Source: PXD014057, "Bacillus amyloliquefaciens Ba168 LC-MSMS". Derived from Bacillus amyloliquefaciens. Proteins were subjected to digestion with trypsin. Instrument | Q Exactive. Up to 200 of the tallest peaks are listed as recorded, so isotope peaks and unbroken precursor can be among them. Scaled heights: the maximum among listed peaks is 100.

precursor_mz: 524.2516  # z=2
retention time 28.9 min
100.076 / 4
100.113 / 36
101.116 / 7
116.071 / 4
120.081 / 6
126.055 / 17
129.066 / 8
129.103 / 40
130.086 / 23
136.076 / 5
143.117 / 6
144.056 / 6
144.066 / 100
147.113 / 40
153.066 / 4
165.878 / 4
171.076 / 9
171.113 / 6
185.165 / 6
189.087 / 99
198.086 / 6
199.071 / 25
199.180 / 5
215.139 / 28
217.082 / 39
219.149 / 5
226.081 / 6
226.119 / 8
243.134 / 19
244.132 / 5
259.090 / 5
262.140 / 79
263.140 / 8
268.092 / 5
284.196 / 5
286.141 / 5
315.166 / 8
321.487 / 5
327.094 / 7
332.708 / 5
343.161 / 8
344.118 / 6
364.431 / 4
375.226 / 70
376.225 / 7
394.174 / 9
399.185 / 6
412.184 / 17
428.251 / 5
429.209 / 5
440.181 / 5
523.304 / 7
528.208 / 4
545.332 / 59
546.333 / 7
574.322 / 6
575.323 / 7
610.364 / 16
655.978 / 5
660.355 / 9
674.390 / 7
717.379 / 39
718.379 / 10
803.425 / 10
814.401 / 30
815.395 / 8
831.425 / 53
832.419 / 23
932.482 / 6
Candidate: DTNGDGILDK (prob. 99%)
Monoisotopic mass: 1046.4880 Da
Precursor error: +0.6 ppm
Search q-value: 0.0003
Precursor neutral mass: 1046.489 Da
Order not fixed by the main ion series: G6-I7
Peak labels: [(129.103, "y1-H2O"), (130.086, "y1-NH3"), (143.117, "int(GI-CO)"), (147.113, "y1"), (171.113, "int(GI)"), (189.087, "a2"), (199.071, "b2-H2O"), (217.082, "b2"), (244.132, "y2-H2O"), (262.140, "y2"), (263.140, "y2 iso1"), (284.196, "int(GIL)"), (286.141, "int(DGI)"), (343.161, "int(GDGI)"), (344.118, "int(NGDG)"), (375.226, "y3"), (376.225, "y3 iso1"), (545.332, "y5"), (546.333, "y5 iso1"), (660.355, "y6"), (717.379, "y7"), (718.379, "y7 iso1"), (814.401, "y8-NH3"), (831.425, "y8"), (932.482, "y9")]